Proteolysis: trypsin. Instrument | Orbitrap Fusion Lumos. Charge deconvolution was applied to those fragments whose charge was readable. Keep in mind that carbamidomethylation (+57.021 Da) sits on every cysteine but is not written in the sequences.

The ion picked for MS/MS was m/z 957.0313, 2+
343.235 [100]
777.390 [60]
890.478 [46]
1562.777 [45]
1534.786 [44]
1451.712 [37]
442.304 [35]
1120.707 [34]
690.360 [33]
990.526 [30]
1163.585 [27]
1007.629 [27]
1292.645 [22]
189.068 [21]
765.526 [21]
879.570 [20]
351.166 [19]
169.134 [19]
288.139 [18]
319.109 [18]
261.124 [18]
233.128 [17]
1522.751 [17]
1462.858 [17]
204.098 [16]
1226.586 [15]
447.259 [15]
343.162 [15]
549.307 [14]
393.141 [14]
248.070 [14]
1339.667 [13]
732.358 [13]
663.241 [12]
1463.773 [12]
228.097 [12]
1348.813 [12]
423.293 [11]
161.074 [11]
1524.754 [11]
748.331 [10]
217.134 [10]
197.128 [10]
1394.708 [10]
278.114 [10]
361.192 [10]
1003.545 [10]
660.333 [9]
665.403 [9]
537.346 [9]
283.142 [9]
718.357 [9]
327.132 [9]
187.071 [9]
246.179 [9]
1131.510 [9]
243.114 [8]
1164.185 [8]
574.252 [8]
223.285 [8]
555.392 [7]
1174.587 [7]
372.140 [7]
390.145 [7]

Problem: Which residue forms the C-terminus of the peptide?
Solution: Lysine, symbol K.

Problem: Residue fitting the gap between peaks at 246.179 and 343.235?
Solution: The observed gap, 97.056, agrees with the residue mass of proline (P), 97.053.

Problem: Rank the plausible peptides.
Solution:
- GMVYNDLLQNPLLVPVK: very strong

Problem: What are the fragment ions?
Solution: 246.18 y2; 343.24 y3; 442.30 y4; 555.39 y5; 765.53 y7; 879.57 y8; 1007.63 y9; 1120.71 y10; 1348.81 y12; 1462.86 y13; 189.07 b2; 288.14 b3; 663.24 b6-NH3; 1131.51 b10-NH3; 161.07 a2; 343.16 internal-NDL; 393.14 internal-YND